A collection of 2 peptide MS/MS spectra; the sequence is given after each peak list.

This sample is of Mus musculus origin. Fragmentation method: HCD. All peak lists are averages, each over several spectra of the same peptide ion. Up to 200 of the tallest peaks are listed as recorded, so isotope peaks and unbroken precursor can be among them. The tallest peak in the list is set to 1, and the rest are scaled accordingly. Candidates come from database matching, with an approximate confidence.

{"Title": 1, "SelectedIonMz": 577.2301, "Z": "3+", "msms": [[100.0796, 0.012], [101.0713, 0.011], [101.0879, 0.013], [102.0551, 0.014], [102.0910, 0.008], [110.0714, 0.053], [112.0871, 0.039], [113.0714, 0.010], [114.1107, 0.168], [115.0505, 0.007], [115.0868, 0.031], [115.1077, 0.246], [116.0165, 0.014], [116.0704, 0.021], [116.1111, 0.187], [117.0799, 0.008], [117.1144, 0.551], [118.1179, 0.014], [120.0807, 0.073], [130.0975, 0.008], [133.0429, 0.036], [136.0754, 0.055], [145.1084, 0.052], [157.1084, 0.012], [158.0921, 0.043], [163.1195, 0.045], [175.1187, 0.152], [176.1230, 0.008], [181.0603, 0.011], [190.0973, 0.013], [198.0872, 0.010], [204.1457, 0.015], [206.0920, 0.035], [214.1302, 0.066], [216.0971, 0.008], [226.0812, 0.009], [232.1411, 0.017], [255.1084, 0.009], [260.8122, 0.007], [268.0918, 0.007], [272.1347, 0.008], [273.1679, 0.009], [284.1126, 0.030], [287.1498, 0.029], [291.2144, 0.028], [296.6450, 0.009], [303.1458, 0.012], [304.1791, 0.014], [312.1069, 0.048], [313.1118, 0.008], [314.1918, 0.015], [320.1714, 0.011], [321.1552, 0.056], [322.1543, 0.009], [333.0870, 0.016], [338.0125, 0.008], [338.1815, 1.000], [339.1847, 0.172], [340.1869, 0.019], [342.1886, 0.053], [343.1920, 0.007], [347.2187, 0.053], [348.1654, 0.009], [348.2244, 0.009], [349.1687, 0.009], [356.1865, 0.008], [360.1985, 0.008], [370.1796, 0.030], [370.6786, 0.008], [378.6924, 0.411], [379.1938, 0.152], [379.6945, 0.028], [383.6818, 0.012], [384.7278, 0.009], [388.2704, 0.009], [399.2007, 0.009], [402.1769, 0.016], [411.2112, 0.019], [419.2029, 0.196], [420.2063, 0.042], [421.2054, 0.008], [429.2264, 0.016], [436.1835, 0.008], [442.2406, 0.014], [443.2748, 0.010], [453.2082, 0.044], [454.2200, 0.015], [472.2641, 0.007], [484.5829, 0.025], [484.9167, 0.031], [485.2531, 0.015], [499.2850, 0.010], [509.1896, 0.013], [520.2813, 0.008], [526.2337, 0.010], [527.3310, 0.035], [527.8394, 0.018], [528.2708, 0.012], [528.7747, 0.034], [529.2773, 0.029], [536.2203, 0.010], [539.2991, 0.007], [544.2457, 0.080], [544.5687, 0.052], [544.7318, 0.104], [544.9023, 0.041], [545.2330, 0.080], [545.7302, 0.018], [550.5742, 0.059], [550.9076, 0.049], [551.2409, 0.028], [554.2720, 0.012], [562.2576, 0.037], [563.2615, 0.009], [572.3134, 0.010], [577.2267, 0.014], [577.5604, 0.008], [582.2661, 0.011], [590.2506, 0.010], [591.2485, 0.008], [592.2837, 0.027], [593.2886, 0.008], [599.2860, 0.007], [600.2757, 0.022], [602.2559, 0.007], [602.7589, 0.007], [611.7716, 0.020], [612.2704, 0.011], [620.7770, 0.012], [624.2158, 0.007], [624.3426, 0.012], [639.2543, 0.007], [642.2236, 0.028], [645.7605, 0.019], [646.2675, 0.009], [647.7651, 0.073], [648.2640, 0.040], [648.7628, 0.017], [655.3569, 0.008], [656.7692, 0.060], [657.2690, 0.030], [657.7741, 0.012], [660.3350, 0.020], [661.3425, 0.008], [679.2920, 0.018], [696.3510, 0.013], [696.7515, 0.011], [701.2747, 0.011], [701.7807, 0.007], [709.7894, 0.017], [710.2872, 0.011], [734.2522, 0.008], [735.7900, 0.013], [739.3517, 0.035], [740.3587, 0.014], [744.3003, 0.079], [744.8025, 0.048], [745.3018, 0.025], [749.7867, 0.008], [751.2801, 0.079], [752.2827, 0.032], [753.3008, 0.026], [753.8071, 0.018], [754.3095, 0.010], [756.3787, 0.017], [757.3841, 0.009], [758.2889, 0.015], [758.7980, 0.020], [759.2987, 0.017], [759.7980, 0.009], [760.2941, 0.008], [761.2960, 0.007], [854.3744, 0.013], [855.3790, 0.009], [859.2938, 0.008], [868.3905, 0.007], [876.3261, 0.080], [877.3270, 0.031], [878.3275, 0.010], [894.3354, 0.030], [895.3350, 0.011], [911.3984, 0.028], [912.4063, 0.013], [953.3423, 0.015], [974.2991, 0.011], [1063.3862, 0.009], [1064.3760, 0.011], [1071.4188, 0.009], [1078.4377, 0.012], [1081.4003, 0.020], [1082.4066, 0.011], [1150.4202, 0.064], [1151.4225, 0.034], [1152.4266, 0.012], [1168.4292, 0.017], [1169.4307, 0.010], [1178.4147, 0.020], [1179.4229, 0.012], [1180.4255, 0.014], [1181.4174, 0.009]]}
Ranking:
1. (itraq4)-S(ph)QSDC(cam)GDFRDYR - probable, 95%
Source protein: CapZ-interacting protein (Rcsd1, Q3UZA1)
Fragment annotation: y2 = 338.18, tag reporter = 117.11, y5^2+ = 378.69, tag reporter = 115.11, int. DFR = 419.20, tag reporter = 116.11, y2 M+1 = 339.18, tag reporter = 114.11, y5^2+ M+1 = 379.19, y1 = 175.12, y8^2+ = 544.73, b7-98 = 876.33, b4-98 = 544.25, prec-98^3+ M+2 = 545.23, b10-98^2+ = 647.77, F immonium = 120.08, y2-17 = 321.16, Y immonium = 136.08, b2-98 = 342.19, prec-98^3+ = 544.57, tag ion = 145.11, b1 = 312.11, y3 = 453.21, y1-17 = 158.09, int. DFR M+1 = 420.21, prec-98^3+ M+1 = 544.90, b10-98^2+ M+1 = 648.26, R-17 immonium = 112.09, C(cam) immonium = 133.04, y5-17 = 739.35, b7-98 M+1 = 877.33, y5-17^2+ = 370.18, a1 = 284.11, y5^2+ M+2 = 379.69, y7-17 = 911.40, b4 = 642.22, y4-17 = 592.28, y10^2+ = 645.76, y2 M+2 = 340.19, y11^2+ = 709.79, y5 = 756.38, b10-98^2+ M+2 = 648.76, int. DC(cam)G = 333.09, int. FR = 304.18, tag reporter M+1 = 118.12, y5-17 M+1 = 740.36, prec^3+ = 577.23, b3-18 = 509.19, y7-17 M+1 = 912.41, y6-17 = 854.37, y1-18 = 157.11, y11^2+ M+1 = 710.29, int. FRDY = 582.27, b10^2+ = 696.75, b7 = 974.30, y2-18 = 320.17, y11-17^2+ = 701.27, Q immonium = 101.07, b7-98 M+2 = 878.33, int. QS-18 = 198.09, y8-17^2+ = 536.22, b9-98^2+ = 590.25, y8-17 = 1071.42, y5 M+1 = 757.38, y4-17^2+ = 296.65, y6-17 M+1 = 855.38, y10^2+ M+1 = 646.27, y2-17 M+1 = 322.15, int. RD = 272.13, y5-17^2+ M+1 = 370.68, int. DFR M+2 = 421.21, y3-17 = 436.18, y1 M+1 = 176.12, b1 M+1 = 313.11, prec^3+ M+1 = 577.56, int. QS = 216.10, y4-17 M+1 = 593.29, y11-17^2+ M+1 = 701.78, b4-18 = 624.22, b2-98 M+1 = 343.19

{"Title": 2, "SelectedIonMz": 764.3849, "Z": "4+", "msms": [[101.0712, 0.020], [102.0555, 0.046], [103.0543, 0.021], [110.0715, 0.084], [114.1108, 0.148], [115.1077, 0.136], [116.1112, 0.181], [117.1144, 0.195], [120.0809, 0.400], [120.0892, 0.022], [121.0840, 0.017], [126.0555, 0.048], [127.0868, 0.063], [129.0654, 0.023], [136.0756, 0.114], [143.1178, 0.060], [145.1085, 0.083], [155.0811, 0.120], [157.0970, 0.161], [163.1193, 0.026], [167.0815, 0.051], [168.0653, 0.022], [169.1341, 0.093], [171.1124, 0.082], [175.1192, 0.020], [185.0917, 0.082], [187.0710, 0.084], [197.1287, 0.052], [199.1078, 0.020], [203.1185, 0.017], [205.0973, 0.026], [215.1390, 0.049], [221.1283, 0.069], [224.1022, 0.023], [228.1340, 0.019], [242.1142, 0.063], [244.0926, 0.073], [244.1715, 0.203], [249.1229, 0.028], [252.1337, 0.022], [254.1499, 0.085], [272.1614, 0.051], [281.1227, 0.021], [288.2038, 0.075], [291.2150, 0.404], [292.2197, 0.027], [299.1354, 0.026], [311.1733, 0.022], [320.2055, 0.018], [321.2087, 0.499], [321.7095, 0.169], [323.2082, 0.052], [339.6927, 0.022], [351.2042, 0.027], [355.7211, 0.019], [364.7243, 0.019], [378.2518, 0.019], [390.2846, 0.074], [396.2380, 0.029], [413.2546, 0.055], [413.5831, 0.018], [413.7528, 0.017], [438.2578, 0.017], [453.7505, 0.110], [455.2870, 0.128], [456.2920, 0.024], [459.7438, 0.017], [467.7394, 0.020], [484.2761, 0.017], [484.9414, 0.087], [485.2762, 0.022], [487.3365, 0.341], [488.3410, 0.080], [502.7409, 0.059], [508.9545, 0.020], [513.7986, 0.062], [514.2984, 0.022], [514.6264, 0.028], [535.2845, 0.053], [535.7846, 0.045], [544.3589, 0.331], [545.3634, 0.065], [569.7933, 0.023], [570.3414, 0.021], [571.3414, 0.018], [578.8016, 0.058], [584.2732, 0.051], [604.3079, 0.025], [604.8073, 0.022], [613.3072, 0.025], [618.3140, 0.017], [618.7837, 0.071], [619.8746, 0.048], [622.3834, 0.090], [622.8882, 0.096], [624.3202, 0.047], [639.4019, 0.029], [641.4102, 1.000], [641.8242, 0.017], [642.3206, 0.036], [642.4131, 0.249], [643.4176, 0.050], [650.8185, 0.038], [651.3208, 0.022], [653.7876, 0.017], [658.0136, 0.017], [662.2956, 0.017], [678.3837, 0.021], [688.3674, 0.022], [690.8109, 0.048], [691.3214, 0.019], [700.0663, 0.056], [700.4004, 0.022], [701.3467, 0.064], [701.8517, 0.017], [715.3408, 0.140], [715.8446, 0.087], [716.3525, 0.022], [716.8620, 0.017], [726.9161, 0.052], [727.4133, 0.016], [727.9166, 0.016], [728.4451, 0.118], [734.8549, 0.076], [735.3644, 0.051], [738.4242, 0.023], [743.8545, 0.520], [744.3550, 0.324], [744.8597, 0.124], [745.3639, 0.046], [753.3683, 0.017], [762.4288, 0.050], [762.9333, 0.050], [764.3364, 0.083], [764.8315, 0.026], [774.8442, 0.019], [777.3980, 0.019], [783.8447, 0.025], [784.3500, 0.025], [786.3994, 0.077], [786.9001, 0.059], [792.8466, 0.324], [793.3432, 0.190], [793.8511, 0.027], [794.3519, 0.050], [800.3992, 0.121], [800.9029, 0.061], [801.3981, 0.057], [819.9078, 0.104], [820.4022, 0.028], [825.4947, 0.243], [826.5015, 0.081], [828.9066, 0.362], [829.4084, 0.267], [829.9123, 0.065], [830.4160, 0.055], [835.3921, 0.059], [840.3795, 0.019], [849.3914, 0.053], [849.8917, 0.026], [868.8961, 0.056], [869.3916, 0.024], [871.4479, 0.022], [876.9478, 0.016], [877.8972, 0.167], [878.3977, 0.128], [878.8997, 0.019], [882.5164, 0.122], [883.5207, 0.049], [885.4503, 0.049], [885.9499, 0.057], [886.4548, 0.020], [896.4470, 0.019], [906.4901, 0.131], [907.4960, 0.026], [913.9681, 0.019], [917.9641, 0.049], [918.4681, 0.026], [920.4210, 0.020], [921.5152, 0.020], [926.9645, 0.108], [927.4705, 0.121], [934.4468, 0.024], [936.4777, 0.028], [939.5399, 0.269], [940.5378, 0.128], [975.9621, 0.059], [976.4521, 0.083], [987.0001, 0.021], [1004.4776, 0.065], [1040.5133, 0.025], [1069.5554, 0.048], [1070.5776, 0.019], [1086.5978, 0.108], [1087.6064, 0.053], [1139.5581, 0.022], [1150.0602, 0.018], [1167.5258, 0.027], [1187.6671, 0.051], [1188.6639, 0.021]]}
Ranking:
1. (itraq4)-GPRPGS(ph)LDYSSGEGLGLTFGGPSPGPVK(itraq4) - secure, 99%
Source protein: SH3 and multiple ankyrin repeat domains protein 3 (Shank3, Q4ACU6)
Fragment annotation: y5 = 641.41, b14-98^2+ = 743.85, y5^2+ = 321.21, y1 = 291.22, F immonium = 120.08, b16-98^2+ = 828.91, y3 = 487.34, y4 = 544.36, b14^2+ = 792.85, b14-98^2+ M+1 = 744.36, y9 = 939.54, b16-98^2+ M+1 = 829.41, y5 M+1 = 642.41, y7 = 825.49, y3^2+ = 244.17, tag reporter = 117.11, b14^2+ M+1 = 793.34, tag reporter = 116.11, y5^2+ M+1 = 321.71, b16^2+ = 877.90, int. PS-28 = 157.10, tag reporter = 114.11, b13-98^2+ = 715.34, tag reporter = 115.11, b8-98 = 906.49, b16^2+ M+1 = 878.40, b3 = 455.29, y9 M+1 = 940.54, b14-98^2+ M+2 = 744.86, y8 = 882.52, b15-98^2+ = 800.40, int. PG = 155.08, y6 = 728.45, Y immonium = 136.08, b8-98^2+ = 453.75, y10 = 1086.60, int. PV-28 = 169.13, b13-98^2+ M+1 = 715.84, int. GPV = 254.15, int. GE = 187.07, tag ion = 145.11, b18-17^2+ = 976.45, int. PS = 185.09, int. GL = 171.11, y7 M+1 = 826.50, y3 M+1 = 488.34, y2 = 390.28, int. GEG = 244.09, b10-18^2+ = 618.78, int. TF-28 = 221.13, y4 M+1 = 545.36, b8 = 1004.48, b16-98^2+ M+2 = 829.91, int. GPS = 242.11, int. PG-28 = 127.09, b15-98^2+ M+1 = 800.90, int. GL-28 = 143.12, b8^2+ = 502.74, b18-18^2+ = 975.96, b10-98^2+ = 578.80, b17-98^2+ M+1 = 885.95, b15-98^2+ M+2 = 801.40, b16-18^2+ = 868.90, y7^2+ = 413.25, b16-98^2+ M+3 = 830.42, y10 M+1 = 1087.61, b9-98^2+ = 535.28, b15^2+ = 849.39, y14-18^2+ = 726.92, int. PV = 197.13, int. PS-18 = 167.08, y11 = 1187.67, int. GLT = 272.16, b9^2+ = 584.27, y5 M+2 = 643.42, b14^2+ M+3 = 794.35, y8 M+1 = 883.52, int. LT = 215.14, b17-98^2+ = 885.45, b9-98 = 1069.56, b12-18^2+ = 690.81, E immonium = 102.06, b14-98^2+ M+3 = 745.36, b9-98^2+ M+1 = 535.78, b12-98^2+ = 650.82, b7-98^2+ = 396.24, int. TF = 249.12, int. PGPV = 351.20, y1 M+1 = 292.22, b14^2+ M+2 = 793.85, b9 = 1167.53, int. FG = 205.10, b8-98 M+1 = 907.50, int. GGPS = 299.14, b15^2+ M+1 = 849.89, b14-18^2+ M+1 = 784.35, b14-18^2+ = 783.84, b17^2+ = 934.45, b16-18^2+ M+1 = 869.39, b3 M+1 = 456.29, int. GPS-18 = 224.10, b6-98^2+ = 339.69, b13-98^2+ M+2 = 716.35, int. PGP = 252.13, b12-98^2+ M+1 = 651.32, b7-18 = 871.45, b6-98 = 678.38, y11 M+1 = 1188.66, y9-18 = 921.52, b17-98^2+ M+2 = 886.45, int. GLG = 228.13, y6^2+ = 364.72, b15-18^2+ = 840.38, b12-18^2+ M+1 = 691.32, b16^2+ M+2 = 878.90, y6-18^2+ = 355.72, y7^2+ M+1 = 413.75, b11-18^2+ = 662.30, b3-17 = 438.26, b13-98^2+ M+3 = 716.86, F immonium M+1 = 121.08, y14-18^2+ M+2 = 727.92, y14-18^2+ M+1 = 727.41